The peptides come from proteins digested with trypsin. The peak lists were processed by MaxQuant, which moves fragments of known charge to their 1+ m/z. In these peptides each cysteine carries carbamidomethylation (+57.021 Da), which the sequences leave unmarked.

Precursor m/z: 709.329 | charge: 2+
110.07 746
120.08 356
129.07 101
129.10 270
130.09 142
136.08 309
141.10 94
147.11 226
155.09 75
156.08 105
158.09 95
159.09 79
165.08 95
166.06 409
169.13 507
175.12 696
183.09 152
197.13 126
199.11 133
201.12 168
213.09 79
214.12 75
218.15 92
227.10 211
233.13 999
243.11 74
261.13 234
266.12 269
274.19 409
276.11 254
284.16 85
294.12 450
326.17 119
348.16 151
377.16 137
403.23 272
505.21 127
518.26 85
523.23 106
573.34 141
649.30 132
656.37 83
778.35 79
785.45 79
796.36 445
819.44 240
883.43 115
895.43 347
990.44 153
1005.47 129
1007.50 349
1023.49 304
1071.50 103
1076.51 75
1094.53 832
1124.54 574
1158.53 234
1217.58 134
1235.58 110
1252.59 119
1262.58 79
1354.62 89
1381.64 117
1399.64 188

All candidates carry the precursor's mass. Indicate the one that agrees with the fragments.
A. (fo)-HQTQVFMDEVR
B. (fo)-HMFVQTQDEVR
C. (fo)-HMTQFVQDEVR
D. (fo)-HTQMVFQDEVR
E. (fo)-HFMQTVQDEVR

A. b and y ions matched: 13 for A, 6 for B, 6 for C, 7 for D and 6 for E.

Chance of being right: 90%
Peak identities: 110.07 [Imm-H], 120.08 [Imm-F], 158.09 [y(1)-NH3], 166.06 [b(1)], 175.12 [y(1)], 266.12 [a(2)], 274.19 [y(2)], 276.11 [b(2)-H2O], 294.12 [b(2)], 377.16 [b(3)-H2O], 403.23 [y(3)], 505.21 [b(4)-H2O], 518.26 [y(4)], 523.23 [b(4)], 649.30 [y(5)], 778.35 [y(6)-H2O], 796.36 [y(6)], 895.43 [y(7)], 1023.49 [y(8)], 1124.54 [y(9)], 1235.58 [y(10)-NH3], 1252.59 [y(10)]